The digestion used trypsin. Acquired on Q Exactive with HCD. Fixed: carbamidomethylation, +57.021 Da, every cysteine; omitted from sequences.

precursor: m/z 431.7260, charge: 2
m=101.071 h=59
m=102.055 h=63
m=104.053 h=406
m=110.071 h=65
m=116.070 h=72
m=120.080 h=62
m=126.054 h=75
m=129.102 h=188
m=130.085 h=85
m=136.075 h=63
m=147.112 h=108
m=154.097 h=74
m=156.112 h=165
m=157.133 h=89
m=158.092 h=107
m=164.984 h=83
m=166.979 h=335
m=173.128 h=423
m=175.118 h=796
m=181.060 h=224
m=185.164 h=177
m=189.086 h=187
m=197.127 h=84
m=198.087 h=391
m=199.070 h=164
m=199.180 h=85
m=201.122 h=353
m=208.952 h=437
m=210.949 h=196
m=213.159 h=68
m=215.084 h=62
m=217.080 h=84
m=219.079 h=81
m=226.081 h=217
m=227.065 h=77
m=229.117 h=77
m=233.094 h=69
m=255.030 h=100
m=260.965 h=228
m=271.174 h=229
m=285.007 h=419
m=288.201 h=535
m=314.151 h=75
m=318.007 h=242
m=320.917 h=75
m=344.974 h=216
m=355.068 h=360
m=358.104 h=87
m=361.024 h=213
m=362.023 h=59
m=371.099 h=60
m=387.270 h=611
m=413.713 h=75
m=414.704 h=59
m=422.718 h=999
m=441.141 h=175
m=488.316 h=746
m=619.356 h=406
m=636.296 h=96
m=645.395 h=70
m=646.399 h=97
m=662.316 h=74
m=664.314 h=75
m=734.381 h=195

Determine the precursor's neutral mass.
The neutral mass is 861.437 Da, from (m/z − 1.00728) × 2.

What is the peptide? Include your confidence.
QDMTVIR
Match confidence: 0.99

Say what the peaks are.
| m/z | ion |
|---|---|
| 101.071 | a1 |
| 104.053 | imm(M) |
| 158.092 | y1-17 |
| 173.128 | internal-TV-28 |
| 175.118 | y1 |
| 185.164 | internal-VI-28 |
| 201.122 | internal-TV |
| 213.159 | internal-VI |
| 215.084 | internal-MT-18 |
| 226.081 | b2-18 |
| 227.065 | b2-17 |
| 233.094 | internal-MT |
| 271.174 | y2-17 |
| 288.201 | y2 |
| 358.104 | b3-17 |
| 387.270 | y3 |
| 422.718 | p-18(2+) |
| 488.316 | y4 |
| 619.356 | y5 |
| 734.381 | y6 |

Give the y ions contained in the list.
y1, y2, y3, y4, y5 and y6.

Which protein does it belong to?
Calponin-homology (CH) domain-containing protein (Bm7639, A0A4E9FH07), residues 2199 to 2205.